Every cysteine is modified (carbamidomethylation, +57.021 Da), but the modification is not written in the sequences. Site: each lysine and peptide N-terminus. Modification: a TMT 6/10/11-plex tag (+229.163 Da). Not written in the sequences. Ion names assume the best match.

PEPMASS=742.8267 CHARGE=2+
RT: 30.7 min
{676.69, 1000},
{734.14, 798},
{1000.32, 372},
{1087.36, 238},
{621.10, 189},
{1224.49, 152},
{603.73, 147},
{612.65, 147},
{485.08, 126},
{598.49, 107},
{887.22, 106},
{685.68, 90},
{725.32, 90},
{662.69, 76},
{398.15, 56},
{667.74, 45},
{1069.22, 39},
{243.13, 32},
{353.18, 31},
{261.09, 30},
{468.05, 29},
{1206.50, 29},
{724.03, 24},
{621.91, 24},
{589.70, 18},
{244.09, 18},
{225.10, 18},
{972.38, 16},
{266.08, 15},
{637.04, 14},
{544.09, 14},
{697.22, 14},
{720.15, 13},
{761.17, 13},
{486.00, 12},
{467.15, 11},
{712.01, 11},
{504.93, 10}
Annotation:
- 261.09: y2 +QN
- 398.15: y3 +H
- 485.08: y4 +S
- 598.49: y5 +I
- 724.03: b4
- 887.22: b5 +Y
- 1000.32: b6 +I
- 1087.36: b7 +S
- 1224.49: b8 +H
- 612.65: b8++
- 676.69: b9++ +Q
- 243.13: y2-H2O
- 468.05: y4-NH3
- 1069.22: b7-H2O
- 1206.50: b8-H2O
- 603.73: b8-H2O++
- 667.74: b9-H2O++
- 734.14: prec-H2O++
- 486.00: y4 M+1
Possible sequences: {"SCCSYISHQN": "99%"}
Calculated mass: 1483.6387 Da
Cleavages seen: 6 of 9
Organism: Mus musculus
Measured neutral mass: 1483.639 Da

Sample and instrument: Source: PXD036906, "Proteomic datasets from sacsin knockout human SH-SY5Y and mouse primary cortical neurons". This sample is of Mus musculus origin. Enzymatic digestion was performed using trypsin. Fragmentation | CID. Fragment masses are of low resolution, good to about 0.5 m/z.